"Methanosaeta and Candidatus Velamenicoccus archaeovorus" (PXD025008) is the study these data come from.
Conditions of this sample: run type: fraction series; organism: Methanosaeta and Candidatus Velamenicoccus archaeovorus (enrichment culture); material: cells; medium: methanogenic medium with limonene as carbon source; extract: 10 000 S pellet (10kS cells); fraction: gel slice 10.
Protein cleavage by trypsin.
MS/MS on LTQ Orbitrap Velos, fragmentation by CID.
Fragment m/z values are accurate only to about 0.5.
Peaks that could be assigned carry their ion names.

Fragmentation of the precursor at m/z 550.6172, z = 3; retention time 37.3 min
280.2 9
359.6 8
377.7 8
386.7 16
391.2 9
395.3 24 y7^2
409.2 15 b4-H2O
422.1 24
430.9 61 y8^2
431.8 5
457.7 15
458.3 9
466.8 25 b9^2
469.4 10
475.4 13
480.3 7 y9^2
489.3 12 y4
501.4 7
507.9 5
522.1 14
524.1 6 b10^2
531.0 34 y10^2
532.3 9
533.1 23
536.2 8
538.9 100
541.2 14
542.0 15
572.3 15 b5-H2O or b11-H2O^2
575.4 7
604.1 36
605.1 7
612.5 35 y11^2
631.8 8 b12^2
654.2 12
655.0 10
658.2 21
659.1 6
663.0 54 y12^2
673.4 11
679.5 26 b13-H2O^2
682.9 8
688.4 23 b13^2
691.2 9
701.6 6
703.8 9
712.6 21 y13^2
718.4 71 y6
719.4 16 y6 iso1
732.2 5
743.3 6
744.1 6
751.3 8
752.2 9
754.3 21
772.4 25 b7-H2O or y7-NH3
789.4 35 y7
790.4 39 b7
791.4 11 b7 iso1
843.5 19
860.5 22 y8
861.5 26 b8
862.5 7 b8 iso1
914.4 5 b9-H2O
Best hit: EPVTYTVAANDTLQK [99%]
Modifications: none
Calculated mass: 1648.8308 Da
Share of listed intensity explained: 54%
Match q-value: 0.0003
Measured neutral mass: 1648.830 Da
Order not shown by the fragments: E1-P2, Q14-K15